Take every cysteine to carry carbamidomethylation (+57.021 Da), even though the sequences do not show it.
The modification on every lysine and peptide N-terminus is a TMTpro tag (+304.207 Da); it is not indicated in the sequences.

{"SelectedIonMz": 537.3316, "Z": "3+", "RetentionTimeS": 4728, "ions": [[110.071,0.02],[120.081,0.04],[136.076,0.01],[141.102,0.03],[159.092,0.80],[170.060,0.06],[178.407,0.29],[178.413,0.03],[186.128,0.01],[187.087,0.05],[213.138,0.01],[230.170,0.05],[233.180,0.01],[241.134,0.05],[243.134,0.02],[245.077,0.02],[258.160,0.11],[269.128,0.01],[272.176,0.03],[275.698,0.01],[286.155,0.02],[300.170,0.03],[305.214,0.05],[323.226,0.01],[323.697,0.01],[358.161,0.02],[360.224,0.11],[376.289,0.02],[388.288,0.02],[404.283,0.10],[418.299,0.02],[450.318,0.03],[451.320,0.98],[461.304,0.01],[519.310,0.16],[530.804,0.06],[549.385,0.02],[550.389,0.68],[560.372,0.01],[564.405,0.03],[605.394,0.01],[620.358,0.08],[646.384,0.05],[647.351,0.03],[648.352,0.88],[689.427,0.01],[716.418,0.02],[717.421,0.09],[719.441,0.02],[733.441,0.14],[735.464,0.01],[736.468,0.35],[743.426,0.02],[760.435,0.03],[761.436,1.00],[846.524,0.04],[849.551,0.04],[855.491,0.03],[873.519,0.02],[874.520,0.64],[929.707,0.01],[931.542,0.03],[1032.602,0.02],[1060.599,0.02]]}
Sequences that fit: {"VDEIIWVK": "99%"}
Calculated monoisotopic mass: 1608.9736 Da | Backbone bonds with an ion: 7 of 7 | Protein match: N(6)-adenosine-methyltransferase catalytic subunit METTL3 (METTL3, Q86U44) | Position in protein: 452-459 | Species: Homo sapiens | Stretches of unproven order: none
Labelled peaks:
451.32 y1
550.39 y2
275.70 y2²⁺
736.47 y3
849.55 y4
404.28 b1
519.31 b2
648.35 b3
761.44 b4
874.52 b5
1060.60 b6
719.44 y3-NH3
360.22 y3-NH3²⁺
743.43 b4-H2O
376.29 a1
620.36 a3
733.44 a4
846.52 a5
1032.60 a6
243.13 internal EI
245.08 internal DE
258.16 internal WV-CO
272.18 internal IW-CO
286.16 internal WV
300.17 internal IW
358.16 internal DEI
159.09 imm. W
305.21 whole tag

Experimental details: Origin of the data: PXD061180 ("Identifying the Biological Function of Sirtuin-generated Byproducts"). Taxonomy: Homo sapiens. Recorded for this sample: strain: HCT116; material: cell lysate; extract: soluble fraction after 48-58 °C heat gradient; multiplexed treatments: water control, O-acetyl-ADP-ribose, ADP-ribose, nicotinamide, NAD, AMP (1 mM each). The enzyme used for digestion was trypsin. Peptides were fragmented with HCD and the spectra were recorded on Orbitrap Fusion Lumos.